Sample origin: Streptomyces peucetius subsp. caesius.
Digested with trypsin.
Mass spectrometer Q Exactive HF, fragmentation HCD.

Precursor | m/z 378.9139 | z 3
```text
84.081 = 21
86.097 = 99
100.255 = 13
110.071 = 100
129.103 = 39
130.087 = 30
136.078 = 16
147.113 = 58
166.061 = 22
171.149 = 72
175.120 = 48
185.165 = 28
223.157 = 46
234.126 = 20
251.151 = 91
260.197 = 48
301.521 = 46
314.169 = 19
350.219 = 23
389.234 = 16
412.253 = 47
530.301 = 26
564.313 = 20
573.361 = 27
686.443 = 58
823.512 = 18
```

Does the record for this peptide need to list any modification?
Negative.

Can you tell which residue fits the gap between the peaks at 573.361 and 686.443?
gap=113.082; residue=leucine or isoleucine (L/I); residue mass=113.084

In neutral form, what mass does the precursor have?
Multiplying (m/z − 1.00728) by 3 gives a neutral mass of 1133.720 Da.

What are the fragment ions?
110.07 (Imm-H) | 86.10 (Imm-L/I) | 251.15 (int(LH)) | 171.15 (a2) | 686.44 (y6) | 147.11 (y1) | 260.20 (y2) | 412.25 (y7++) | 223.16 (int(LH-CO)) | 129.10 (y1-H2O) | 130.09 (y1-NH3) | 573.36 (y5) | 350.22 (int(VLH)) | 84.08 (Imm-K-NH3) | 314.17 (int(ALE)) | 823.51 (y7) | 389.23 (y3)

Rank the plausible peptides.
1. VVLHLALELK 0.99